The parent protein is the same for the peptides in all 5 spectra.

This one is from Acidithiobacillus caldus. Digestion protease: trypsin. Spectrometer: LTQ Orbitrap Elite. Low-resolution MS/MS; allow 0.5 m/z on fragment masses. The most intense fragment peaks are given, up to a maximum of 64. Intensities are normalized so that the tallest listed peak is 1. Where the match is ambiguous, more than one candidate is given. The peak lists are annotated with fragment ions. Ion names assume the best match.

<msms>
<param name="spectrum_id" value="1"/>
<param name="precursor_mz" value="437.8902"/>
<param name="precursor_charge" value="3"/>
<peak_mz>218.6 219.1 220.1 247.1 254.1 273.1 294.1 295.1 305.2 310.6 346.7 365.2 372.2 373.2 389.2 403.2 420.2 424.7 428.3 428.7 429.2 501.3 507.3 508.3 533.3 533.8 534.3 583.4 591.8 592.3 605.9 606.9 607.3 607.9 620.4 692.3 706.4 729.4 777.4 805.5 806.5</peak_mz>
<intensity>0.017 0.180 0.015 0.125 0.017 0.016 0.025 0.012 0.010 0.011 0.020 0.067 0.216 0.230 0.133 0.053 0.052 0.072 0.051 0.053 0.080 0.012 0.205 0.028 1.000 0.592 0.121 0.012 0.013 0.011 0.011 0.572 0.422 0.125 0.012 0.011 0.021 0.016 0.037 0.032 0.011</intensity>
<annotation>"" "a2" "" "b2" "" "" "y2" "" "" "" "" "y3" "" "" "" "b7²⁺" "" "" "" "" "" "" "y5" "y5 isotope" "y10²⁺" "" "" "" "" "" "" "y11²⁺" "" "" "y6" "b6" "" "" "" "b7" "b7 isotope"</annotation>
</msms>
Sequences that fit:
1) VFGRCELAAAM[Oxidation]K 99%

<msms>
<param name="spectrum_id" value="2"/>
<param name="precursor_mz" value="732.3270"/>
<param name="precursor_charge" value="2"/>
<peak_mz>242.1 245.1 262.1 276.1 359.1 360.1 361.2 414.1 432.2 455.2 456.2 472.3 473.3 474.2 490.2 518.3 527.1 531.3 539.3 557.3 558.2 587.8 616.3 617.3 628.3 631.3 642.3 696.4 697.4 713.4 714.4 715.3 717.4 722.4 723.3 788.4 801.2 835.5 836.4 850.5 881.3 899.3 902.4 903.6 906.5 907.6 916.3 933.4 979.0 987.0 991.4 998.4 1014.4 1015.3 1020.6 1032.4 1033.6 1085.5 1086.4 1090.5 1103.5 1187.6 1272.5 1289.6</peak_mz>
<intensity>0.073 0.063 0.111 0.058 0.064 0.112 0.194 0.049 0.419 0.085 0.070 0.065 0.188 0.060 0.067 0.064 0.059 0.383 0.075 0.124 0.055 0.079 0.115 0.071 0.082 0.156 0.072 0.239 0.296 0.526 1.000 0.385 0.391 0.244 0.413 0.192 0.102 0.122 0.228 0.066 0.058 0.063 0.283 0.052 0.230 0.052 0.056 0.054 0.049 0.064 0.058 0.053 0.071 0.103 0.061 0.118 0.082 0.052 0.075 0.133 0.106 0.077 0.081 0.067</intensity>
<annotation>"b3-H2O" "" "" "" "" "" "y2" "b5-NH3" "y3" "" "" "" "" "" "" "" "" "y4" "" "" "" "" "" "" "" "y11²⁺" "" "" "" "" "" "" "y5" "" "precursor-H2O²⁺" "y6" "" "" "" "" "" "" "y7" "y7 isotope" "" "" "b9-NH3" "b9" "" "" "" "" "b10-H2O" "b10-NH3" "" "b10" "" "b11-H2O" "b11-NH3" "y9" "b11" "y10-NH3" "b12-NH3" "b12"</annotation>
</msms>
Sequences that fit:
1) SDGNGMNAWVAWR 99%

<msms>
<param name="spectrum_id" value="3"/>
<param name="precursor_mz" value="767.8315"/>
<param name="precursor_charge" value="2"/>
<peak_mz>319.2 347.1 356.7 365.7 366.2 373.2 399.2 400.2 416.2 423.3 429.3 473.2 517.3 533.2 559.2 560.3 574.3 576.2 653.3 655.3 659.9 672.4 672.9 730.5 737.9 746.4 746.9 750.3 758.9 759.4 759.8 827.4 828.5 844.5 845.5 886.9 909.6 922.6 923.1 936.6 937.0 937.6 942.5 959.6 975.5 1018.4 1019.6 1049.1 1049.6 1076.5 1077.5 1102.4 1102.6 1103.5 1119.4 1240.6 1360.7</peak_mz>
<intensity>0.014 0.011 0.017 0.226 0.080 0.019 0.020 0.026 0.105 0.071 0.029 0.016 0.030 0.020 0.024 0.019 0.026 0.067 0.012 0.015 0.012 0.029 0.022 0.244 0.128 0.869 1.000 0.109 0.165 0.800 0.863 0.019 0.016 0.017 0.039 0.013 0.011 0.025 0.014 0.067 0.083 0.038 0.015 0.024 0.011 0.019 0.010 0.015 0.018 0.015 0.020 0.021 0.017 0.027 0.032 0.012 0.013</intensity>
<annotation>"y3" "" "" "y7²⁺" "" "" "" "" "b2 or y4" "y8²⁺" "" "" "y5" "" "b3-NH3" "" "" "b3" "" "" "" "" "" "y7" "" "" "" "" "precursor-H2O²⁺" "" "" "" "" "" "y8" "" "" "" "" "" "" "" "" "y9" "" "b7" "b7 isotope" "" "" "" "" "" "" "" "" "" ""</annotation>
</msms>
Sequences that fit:
1) [Carbamyl]-WWC[Carbamidomethyl]NDGRTPGSR 90%

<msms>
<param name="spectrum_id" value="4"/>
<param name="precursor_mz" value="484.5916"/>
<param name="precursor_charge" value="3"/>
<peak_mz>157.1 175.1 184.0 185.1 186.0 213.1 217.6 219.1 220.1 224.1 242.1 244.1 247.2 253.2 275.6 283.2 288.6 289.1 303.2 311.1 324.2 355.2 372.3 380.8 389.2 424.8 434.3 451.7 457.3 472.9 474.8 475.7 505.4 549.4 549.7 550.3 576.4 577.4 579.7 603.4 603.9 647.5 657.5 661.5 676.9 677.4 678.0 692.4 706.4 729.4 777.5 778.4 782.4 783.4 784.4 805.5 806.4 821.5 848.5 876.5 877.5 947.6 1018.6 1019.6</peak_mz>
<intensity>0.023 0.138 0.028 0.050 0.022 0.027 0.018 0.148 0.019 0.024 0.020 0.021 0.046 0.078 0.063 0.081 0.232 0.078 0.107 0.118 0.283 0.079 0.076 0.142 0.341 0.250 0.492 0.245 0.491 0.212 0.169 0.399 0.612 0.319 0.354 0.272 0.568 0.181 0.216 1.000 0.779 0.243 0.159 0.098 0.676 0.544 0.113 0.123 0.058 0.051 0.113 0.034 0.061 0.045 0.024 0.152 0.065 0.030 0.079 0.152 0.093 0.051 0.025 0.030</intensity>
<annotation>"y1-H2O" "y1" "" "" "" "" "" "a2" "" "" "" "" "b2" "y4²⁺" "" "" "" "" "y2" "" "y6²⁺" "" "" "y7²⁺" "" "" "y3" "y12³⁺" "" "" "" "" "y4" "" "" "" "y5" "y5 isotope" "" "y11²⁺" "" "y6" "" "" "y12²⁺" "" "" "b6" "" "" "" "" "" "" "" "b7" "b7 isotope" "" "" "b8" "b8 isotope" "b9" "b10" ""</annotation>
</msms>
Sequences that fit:
1) VFGRCELAAAMKR 99%

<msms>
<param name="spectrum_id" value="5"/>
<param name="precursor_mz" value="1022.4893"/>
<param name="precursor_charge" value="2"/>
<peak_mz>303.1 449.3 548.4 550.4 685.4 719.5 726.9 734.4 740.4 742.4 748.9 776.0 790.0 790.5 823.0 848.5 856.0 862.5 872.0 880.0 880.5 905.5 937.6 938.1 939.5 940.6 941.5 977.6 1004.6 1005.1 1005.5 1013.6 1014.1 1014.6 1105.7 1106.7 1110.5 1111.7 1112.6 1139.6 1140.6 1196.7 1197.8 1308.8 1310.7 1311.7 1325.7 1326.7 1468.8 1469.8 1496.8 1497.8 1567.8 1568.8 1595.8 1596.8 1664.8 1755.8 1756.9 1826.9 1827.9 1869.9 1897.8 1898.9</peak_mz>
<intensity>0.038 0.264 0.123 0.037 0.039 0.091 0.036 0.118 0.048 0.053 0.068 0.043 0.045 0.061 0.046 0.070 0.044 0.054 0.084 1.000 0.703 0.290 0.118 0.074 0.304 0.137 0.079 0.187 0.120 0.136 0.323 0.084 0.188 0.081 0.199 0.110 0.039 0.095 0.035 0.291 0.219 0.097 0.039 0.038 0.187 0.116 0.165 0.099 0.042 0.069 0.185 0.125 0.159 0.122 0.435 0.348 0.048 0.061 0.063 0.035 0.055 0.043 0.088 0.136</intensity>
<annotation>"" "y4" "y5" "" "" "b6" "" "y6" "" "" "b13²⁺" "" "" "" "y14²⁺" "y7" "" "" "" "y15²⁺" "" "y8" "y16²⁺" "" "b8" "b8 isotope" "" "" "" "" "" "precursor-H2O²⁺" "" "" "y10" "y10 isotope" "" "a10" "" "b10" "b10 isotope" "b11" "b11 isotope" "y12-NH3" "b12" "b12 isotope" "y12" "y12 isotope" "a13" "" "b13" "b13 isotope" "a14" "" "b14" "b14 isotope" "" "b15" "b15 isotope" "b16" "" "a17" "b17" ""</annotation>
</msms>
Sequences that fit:
1) GLDNYRGYSLGNWVC[Carbamidomethyl]AAK 99%

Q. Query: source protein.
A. Lysozyme C (LYZ, P00698, Gallus gallus).

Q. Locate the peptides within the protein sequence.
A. VFGRCELAAAMK (20-31), VFGRCELAAAMKR (20-32), GLDNYRGYSLGNWVCAAK (34-51), WWCNDGRTPGSR (80-91), SDGNGMNAWVAWR (118-130).

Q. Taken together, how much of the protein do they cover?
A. That is 56 of 147 residues, so 38%.